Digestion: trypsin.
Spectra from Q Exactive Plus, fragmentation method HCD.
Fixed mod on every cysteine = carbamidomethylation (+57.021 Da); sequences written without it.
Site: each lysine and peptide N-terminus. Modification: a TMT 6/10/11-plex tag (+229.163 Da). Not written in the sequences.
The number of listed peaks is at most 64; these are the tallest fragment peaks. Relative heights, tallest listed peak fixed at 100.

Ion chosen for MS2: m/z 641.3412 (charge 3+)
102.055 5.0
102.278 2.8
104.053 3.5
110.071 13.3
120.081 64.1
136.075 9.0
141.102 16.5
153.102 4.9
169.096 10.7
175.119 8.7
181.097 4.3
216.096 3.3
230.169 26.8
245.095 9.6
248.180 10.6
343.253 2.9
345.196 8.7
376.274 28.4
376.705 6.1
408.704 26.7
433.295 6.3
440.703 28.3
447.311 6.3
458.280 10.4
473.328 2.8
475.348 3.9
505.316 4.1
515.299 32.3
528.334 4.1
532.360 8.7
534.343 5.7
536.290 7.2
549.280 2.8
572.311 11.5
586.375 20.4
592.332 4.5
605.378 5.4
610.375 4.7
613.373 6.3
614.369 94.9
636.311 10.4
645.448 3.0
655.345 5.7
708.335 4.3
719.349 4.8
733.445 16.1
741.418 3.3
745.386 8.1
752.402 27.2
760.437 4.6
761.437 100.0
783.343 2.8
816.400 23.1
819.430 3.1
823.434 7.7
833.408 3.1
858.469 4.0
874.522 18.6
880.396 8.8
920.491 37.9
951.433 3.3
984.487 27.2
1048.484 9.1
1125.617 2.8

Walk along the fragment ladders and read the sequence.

A neutral mass of 1921.002 Da follows from the precursor at m/z 641.3412 with charge 3+.

Start at 19.018 (water plus a proton) and follow the y series from the C-terminus:
y1 175.119: +156.101 = R
y(n) 549.280: +374.161 = a gap, left open
y(n) 636.311: +87.031 = S
y(n) 783.343: +147.032 = M(+15.99)
y(n) 880.396: +97.053 = P
y(n) 951.433: +71.037 = A
y(n) 1048.484: +97.051 = P
Spacing between the final y ion and MH+: 873.53 = a gap, left open

b ions, from the N-terminus, starting at a proton (1.007):
b1 345.196: +344.189 = D with the terminal +229.16
b2 458.280: +113.084 = L/I
b3 515.299: +57.019 = G
b4 614.369: +99.070 = V
b5 761.437: +147.068 = F
b6 874.522: +113.085 = L/I

Sequence with mass gaps: DLGVFLPAPM[+15.9949]S[gap 374.161]R. Each L may be isoleucine.

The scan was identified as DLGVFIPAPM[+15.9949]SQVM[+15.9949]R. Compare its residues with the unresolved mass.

QVM[+15.9949] weighs 374.162, for the gap of 374.161.
Total: 1921.000 Da calculated, 1921.002 Da from the precursor.

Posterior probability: 0.99
What each peak is:
- 104.053: M immonium
- 120.081: F immonium
- 141.102: internal PA-CO
- 169.096: internal PA
- 175.119: y1
- 216.096: internal SQ
- 230.169: intact tag
- 245.095: internal PM[+15.9949]
- 345.196: b1
- 408.704: y7-CH4SO 2+
- 440.703: y7 2+
- 458.280: b2
- 515.299: b3
- 549.280: y4
- 572.311: y5-CH4SO
- 586.375: a4
- 614.369: b4
- 636.311: y5
- 719.349: y6-CH4SO
- 733.445: a5
- 761.437: b5
- 783.343: y6
- 816.400: y7-CH4SO
- 874.522: b6
- 880.396: y7
- 951.433: y8
- 984.487: y9-CH4SO
- 1048.484: y9